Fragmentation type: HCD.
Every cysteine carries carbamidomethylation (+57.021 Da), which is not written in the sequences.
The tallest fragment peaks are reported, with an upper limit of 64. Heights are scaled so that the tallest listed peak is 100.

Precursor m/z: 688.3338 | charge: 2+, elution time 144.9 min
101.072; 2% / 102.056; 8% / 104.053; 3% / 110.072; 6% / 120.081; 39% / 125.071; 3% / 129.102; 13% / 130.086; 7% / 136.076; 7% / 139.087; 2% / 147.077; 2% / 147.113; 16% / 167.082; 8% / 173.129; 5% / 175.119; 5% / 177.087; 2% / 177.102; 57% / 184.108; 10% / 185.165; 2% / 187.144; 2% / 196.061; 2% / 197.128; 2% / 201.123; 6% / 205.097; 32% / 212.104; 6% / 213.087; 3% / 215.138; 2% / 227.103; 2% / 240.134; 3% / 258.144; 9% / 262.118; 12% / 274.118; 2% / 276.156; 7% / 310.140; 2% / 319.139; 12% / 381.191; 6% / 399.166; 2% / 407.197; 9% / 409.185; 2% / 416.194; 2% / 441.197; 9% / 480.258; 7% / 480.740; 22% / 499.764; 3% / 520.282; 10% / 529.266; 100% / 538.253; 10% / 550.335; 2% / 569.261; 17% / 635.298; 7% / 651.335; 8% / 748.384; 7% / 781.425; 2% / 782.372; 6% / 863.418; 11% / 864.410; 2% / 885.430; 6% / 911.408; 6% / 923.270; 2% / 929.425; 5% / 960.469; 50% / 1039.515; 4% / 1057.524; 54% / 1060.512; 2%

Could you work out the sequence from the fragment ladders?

Given a precursor m/z of 688.3338 and a charge of 2+, the neutral mass equals 1374.653 Da.

y-ion series, C-terminus onward, starting at 19.018 (water plus a proton):
y1 147.113: +128.095 = K
y2 276.156: +129.043 = E
y3 407.197: +131.041 = M
y4 520.282: +113.085 = L/I
y6 748.384: +228.102 = maybe D + L/I, or E + V, or M + P, or N + N; order not shown
y7 863.418: +115.034 = D
y8 960.469: +97.051 = P
y9 1057.524: +97.055 = P
Spacing between the final y ion and MH+: 318.14 = a gap, not read here

b fragments, read from the N-terminus, starting with one proton (1.007):
b2 205.097: +204.090 = maybe F + G; order not shown
b3 319.139: +114.042 = N
b4 416.194: +97.055 = P

The steps fix (204.090 Da)NPPD(228.102 Da)LMEK, where a mass stands for residues that they leave open. L = Leu or Ile.

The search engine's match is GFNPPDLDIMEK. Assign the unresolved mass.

- GF: calculated 204.090, observed 204.090
- LD: calculated 228.111, observed 228.102
Calculated mass 1374.649 Da; observed 1374.653 Da.

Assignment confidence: 99%
Marked peaks: 147.113 y1, 276.156 y2, 407.197 y3, 520.282 y4, 748.384 y6, 863.418 y7, 960.469 y8, 480.740 y8^2, 1057.524 y9, 529.266 y9^2, 205.097 b2, 319.139 b3, 416.194 b4, 129.102 y1-18, 130.086 y1-17, 258.144 y2-18, 1039.515 y9-18, 399.166 b4-17, 177.102 a2, 184.108 internal NP-28, 212.104 internal NP, 213.087 internal PD, 262.118 internal FN, 310.140 internal PPD, 441.197 internal PDLD, 538.253 internal PPDLD, 651.335 internal PPDLDI, 102.056 immonium E, 104.053 immonium M, 120.081 immonium F